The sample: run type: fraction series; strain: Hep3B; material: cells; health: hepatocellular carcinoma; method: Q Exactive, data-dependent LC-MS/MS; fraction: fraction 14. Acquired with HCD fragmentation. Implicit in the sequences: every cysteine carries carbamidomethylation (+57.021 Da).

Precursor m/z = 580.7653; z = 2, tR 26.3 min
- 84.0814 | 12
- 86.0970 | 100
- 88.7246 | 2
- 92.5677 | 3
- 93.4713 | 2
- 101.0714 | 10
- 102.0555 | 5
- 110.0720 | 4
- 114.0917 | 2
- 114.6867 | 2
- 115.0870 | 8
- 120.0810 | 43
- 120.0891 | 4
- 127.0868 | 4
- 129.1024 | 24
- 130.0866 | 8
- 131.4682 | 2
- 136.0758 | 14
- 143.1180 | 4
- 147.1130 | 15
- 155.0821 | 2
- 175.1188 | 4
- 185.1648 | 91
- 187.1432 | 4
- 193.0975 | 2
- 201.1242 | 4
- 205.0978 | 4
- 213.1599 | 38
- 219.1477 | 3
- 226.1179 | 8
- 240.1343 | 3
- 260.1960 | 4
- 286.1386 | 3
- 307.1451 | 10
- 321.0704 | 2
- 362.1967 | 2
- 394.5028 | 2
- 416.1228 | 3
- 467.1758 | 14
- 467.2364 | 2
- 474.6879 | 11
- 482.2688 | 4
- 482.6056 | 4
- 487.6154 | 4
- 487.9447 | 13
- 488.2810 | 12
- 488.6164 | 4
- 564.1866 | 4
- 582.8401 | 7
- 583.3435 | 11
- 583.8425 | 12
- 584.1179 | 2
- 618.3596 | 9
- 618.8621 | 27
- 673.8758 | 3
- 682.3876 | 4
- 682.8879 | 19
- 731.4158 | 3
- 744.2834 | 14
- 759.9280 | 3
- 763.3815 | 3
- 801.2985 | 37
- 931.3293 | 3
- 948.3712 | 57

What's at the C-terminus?
Lysine (K)

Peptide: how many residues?
Number of residues: 9.

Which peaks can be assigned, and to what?
147.1130 [y(1)], 307.1451 [y(2)], 467.1758 [y(3)], 744.2834 [y(5)], 801.2985 [y(6)], 948.3712 [y(7)], 474.6879 [y(7) 2+], 213.1599 [b(2)], 129.1024 [y(1)-H2O], 130.0866 [y(1)-NH3], 564.1866 [y(4)-NH3], 931.3293 [y(7)-NH3], 185.1648 [a(2)], 205.0978 [internal FG], 321.0704 [internal CC], 84.0814 [imm K-NH3], 86.0970 [imm L/I], 120.0810 [imm F], 136.0758 [imm Y]

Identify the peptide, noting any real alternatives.
1. LVFGYNCCK, probability 99%

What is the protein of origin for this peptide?
F-box only protein 22 (FBXO22, Q8NEZ5), residues 221 to 229.